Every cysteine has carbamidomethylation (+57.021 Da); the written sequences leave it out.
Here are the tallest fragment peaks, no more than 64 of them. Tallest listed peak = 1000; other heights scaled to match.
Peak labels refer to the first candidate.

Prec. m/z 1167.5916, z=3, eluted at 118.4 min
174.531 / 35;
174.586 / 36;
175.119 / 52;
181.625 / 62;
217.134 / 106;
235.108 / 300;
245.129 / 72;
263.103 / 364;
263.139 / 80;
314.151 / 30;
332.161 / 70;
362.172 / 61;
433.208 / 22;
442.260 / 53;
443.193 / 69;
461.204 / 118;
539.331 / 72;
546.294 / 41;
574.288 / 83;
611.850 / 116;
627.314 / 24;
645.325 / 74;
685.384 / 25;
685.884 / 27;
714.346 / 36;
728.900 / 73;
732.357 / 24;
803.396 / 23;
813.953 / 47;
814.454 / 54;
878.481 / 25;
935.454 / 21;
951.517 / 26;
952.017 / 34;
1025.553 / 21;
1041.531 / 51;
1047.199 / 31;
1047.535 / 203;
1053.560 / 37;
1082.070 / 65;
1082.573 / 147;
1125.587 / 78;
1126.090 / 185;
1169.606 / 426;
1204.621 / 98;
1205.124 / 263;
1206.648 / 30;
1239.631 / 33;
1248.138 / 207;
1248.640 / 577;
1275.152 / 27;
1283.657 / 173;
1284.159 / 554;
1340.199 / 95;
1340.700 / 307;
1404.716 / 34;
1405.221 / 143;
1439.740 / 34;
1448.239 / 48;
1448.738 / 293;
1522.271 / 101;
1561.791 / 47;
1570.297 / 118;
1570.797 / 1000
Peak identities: 175.119 -> y1, 235.108 -> a2, 263.103 -> b2, 314.151 -> internal PFS-H2O, 332.161 -> internal PFS, 362.172 -> b3, 442.260 -> y8(2+), 461.204 -> internal PFSE, 539.331 -> y5, 574.288 -> internal PFSEL, 611.850 -> y11(2+), 645.325 -> internal PFSELA, 685.384 -> y12(2+), 685.884 -> y12(2+) 13C, 728.900 -> y13(2+), 813.953 -> y15(2+), 814.454 -> y15(2+) 13C, 935.454 -> b8, 951.517 -> y17(2+), 952.017 -> y17(2+) 13C, 1047.199 -> y30(3+), 1053.560 -> y19(2+), 1082.070 -> y20(2+), 1082.573 -> y20(2+) 13C, 1125.587 -> y21(2+), 1126.090 -> y21(2+) 13C, 1204.621 -> y23(2+), 1205.124 -> y23(2+) 13C, 1239.631 -> y24-NH3(2+), 1248.138 -> y24(2+), 1248.640 -> y24(2+) 13C, 1275.152 -> y25-NH3(2+), 1283.657 -> y25(2+), 1340.199 -> y26(2+), 1404.716 -> y27(2+), 1448.239 -> y28(2+), 1561.791 -> y30-NH3(2+), 1570.297 -> y30(2+)
Top candidate: DFVPFSELASASSGGFFQGISFPEISTRPPLGR [secure, 99%]
Formula: C161H238N40O48
Calculated mass: 3499.7412 Da
Mass error: +3.4 ppm
Bond coverage: 19 of 32
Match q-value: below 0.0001
Neutral mass: 3499.753 Da

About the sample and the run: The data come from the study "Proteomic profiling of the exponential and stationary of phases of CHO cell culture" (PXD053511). Organism(s): Cricetulus griseus. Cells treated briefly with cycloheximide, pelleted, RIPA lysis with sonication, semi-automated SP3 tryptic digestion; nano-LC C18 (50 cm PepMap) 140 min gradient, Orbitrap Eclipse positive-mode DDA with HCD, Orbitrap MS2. The peptides result from digestion with trypsin. Data were collected with HCD fragmentation on Orbitrap Eclipse.